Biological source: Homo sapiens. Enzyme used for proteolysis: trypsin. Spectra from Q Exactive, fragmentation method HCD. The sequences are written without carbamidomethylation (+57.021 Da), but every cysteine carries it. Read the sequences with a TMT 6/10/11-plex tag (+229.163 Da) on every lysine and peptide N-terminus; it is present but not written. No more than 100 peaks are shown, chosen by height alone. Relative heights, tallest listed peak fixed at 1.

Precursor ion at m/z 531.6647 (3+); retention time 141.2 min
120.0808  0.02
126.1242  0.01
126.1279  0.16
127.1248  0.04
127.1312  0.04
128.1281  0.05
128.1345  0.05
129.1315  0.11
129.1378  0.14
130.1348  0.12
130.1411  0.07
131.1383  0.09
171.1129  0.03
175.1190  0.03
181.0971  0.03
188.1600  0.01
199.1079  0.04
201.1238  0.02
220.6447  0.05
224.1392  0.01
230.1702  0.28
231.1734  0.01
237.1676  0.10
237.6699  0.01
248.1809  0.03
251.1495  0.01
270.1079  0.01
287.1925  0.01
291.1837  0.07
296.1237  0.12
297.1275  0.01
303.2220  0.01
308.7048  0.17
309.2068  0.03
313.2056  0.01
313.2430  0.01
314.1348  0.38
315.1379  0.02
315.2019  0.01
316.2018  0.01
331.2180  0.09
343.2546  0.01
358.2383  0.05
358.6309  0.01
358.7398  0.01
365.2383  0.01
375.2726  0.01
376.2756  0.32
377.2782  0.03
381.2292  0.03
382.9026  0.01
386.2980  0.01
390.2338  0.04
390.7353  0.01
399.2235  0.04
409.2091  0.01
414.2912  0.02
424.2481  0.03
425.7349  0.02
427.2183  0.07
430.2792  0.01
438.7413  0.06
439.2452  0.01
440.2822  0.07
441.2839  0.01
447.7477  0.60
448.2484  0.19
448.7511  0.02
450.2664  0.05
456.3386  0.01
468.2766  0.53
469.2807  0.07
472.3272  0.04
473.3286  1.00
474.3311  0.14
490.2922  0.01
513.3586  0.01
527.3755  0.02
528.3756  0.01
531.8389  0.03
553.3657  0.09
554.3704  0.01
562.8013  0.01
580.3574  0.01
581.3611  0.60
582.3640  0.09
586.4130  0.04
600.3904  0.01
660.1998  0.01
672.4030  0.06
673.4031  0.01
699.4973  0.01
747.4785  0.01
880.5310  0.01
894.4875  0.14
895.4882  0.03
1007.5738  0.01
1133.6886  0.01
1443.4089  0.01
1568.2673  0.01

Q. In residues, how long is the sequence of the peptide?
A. 10 amino acid residues.

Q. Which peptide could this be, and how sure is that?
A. THLPTDLLPK
Estimated probability: 99%

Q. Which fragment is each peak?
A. 126.1242: reporter ion, 126.1279: reporter ion, 127.1248: reporter ion, 127.1312: reporter ion, 128.1281: reporter ion, 128.1345: reporter ion, 129.1315: reporter ion, 129.1378: reporter ion, 130.1348: reporter ion, 130.1411: reporter ion, 131.1383: reporter ion, 171.1129: internal-PT-CO, 181.0971: internal-PT-H2O, 199.1079: internal-PT, 230.1702: intact tag, 231.1734: intact tag 13C, 237.1676: y2++, 237.6699: y2++ 13C, 251.1495: internal-HL, 291.1837: b3++, 296.1237: internal-PTD-H2O, 297.1275: internal-PTD-H2O 13C, 303.2220: a1, 314.1348: internal-PTD, 315.1379: internal-PTD 13C, 331.2180: b1, 376.2756: y1, 377.2782: y1 13C, 381.2292: b5-H2O++, 390.2338: b5++, 390.7353: b5++ 13C, 427.2183: internal-LPTD, 438.7413: b6-H2O++, 439.2452: b6-H2O++ 13C, 440.2822: a2, 441.2839: a2 13C, 447.7477: b6++, 448.2484: b6++ 13C, 448.7511: b6++ 13C2, 450.2664: b2-H2O, 468.2766: b2, 469.2807: b2 13C, 473.3286: y2, 474.3311: y2 13C, 553.3657: a3, 554.3704: a3 13C, 581.3611: b3, 582.3640: b3 13C, 586.4130: y3, 699.4973: y4, 894.4875: b6, 895.4882: b6 13C, 1007.5738: b7

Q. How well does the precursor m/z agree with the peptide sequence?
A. Compared with the calculated m/z (531.6641), the error amounts to +1.2 ppm.

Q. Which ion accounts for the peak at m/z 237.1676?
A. That's y2++ at m/z 237.1676, in other words the last 2 residues (PK), charge 2+.